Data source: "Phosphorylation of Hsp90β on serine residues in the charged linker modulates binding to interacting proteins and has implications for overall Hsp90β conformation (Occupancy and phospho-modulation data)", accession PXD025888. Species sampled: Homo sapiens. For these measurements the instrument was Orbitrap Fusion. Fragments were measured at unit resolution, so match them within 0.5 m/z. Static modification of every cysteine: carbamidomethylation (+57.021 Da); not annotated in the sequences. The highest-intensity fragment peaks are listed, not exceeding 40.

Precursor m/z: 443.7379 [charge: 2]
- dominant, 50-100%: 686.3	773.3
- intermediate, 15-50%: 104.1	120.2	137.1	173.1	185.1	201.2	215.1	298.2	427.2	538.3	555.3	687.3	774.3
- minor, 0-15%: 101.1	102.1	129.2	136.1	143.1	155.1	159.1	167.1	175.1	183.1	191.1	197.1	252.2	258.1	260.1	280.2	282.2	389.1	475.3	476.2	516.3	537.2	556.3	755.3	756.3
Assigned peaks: 104.1 [imm. M] | 167.1 [y1-H2O] | 173.1 [a2] | 183.1 [b2-H2O] | 185.1 [y1] | 201.2 [b2] | 280.2 [y2-H2O] | 298.2 [y2] | 427.2 [y3] | 537.2 [y4-H2O] | 538.3 [y4-NH3] | 555.3 [y4] | 556.3 [y4 13C] | 686.3 [y5] | 687.3 [y5 13C] | 755.3 [y6-H2O] | 773.3 [y6] | 774.3 [y6 13C]
Possible peptides:
* LSMQELR(+10) (prob. 99%)
Molecular formula: C30[13C]6H65N7[15N]4O12S | Explained intensity: 70% | Bond coverage: 6 of 6 | Protein match: Kinetochore protein NDC80 homolog (NDC80, O14777) | Residues: 14-20 | Residues whose order the peaks leave open: none